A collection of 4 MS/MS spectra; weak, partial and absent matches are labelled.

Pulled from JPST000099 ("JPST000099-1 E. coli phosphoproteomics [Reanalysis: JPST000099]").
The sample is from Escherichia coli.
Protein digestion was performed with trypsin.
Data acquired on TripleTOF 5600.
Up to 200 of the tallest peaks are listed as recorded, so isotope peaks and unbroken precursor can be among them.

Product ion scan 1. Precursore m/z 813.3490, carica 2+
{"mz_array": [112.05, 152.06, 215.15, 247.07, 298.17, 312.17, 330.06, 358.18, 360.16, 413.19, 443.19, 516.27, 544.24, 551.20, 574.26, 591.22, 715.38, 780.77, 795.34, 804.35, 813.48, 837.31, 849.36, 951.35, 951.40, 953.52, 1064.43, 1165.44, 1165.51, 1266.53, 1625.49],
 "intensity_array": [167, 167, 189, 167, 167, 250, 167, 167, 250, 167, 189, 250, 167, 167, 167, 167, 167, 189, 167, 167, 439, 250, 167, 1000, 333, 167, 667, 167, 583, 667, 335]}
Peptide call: MDLTTLNDDDTDEK
Estimated confidence: probable, 90%
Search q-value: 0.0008
Neutral mass: 1624.683 Da
Cleavage: one end was not made by the enzyme
Peak labels: {"837.31": "y7", "951.35": "y8", "1064.43": "y9", "1266.53": "y11", "247.07": "b2", "360.16": "b3", "443.19": "b4-H2O", "544.24": "b5-H2O", "804.35": "precursor-H2O++"}

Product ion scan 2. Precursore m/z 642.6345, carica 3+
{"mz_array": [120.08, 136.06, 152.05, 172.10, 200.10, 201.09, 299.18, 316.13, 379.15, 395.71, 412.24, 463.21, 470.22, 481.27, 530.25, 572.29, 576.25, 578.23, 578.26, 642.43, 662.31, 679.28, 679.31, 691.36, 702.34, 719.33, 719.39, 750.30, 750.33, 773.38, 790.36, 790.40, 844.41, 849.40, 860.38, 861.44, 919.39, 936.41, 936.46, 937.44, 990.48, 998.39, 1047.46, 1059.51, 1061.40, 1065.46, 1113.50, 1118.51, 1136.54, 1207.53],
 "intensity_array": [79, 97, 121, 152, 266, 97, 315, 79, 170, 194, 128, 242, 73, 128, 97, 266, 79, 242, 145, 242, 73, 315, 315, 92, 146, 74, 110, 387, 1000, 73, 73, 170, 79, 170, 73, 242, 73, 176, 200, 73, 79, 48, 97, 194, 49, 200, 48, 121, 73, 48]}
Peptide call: [Carbamidomethyl]-AAVLC[Carbamidomethyl]FAAESVATDC[Carbamidomethyl]QR
Estimated confidence: favoured, 70%
Neutral mass: 1924.882 Da
Peak labels: {"463.21": "y3", "578.23": "y4", "679.28": "y5", "750.33": "y6", "849.40": "y7", "936.41": "y8", "1065.46": "y9", "1207.53": "y11", "200.10": "b2", "299.18": "b3", "572.29": "b5", "790.40": "b7", "861.44": "b8", "990.48": "b9", "919.39": "y8-NH3", "1047.46": "y9-H2O", "1118.51": "y10-H2O", "1059.51": "b10-H2O", "172.10": "a2", "201.09": "internal AE", "120.08": "F immonium"}

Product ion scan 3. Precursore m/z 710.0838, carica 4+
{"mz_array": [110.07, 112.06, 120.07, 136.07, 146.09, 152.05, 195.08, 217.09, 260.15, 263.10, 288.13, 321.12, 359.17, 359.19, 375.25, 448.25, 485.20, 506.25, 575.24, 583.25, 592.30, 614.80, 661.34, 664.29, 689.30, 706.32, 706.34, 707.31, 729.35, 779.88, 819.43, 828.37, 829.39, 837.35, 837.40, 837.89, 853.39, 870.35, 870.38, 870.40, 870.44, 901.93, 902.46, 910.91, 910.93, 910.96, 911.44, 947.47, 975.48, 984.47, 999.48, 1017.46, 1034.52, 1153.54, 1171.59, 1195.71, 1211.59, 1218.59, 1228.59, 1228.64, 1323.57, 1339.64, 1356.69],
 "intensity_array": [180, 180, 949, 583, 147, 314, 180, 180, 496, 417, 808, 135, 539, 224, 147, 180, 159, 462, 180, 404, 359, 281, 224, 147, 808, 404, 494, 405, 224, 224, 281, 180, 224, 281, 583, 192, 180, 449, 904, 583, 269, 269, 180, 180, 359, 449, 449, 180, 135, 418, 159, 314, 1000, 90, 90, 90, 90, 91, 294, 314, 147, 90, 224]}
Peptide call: [Carbamidomethyl]-MVAFSNYFFDTTQGHSQINGC[Carbamidomethyl]TVR
Estimated confidence: uncertain, 60%
Other contenders: M[Carbamidomethyl]VAFSNYFFDTTQGHSQINGC[Carbamidomethyl]TVR (outside chance, 5%)
These differ only in where the modification sits.
Neutral mass: 2836.306 Da
Peak labels, taking the likeliest candidate: {"592.30": "y5", "706.32": "y6", "819.43": "y7", "947.47": "y8", "1034.52": "y9", "1171.59": "y10", "1228.59": "y11", "614.80": "y11++", "729.35": "y13++", "779.88": "y14++", "837.40": "y15++", "910.93": "y16++", "984.47": "y17++", "288.13": "b2", "359.17": "b3", "506.25": "b4", "707.31": "b6", "870.38": "b7", "1017.46": "b8", "1153.54": "y10-H2O", "1339.64": "y12-NH3", "828.37": "y15-H2O++", "901.93": "y16-H2O++", "689.30": "b6-H2O", "1323.57": "b23-NH3++", "260.15": "a2", "263.10": "internal FD", "911.44": "y16++ 13C"}

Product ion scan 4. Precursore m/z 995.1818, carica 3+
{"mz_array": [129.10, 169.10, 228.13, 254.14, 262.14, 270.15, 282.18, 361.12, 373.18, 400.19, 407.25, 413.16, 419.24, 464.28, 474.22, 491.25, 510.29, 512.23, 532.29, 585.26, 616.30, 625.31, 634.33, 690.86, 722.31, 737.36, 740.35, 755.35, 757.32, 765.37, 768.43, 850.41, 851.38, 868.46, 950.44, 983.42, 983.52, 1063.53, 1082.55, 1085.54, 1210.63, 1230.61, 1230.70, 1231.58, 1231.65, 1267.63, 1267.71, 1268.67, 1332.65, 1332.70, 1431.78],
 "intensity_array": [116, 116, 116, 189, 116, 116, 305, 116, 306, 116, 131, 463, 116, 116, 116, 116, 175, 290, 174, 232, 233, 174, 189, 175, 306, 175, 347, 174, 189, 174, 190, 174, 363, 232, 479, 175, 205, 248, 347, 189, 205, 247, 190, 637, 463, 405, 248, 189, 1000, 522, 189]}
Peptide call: DKPEDAVLDVQGIATVTPAIVQ[Deamidated]AC[Carbamidomethyl]TQDK
Estimated confidence: probable, 85%
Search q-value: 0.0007
Neutral mass: 2982.524 Da
Peak labels: {"262.14": "y2", "491.25": "y4", "722.31": "y6", "851.38": "y7", "950.44": "y8", "1063.53": "y9", "1231.58": "y11", "616.30": "y11++", "1332.65": "y12", "585.26": "b5", "755.35": "b7", "868.46": "b8", "1082.55": "b10", "1267.63": "b12", "634.33": "b12++", "690.86": "b13++", "129.10": "y1-H2O", "474.22": "y4-NH3", "737.36": "b7-H2O", "850.41": "b8-H2O", "625.31": "b12-H2O++", "169.10": "internal PA", "270.15": "internal TPA", "400.19": "internal DVQG", "510.29": "internal PAIVQ[Deamidated]"}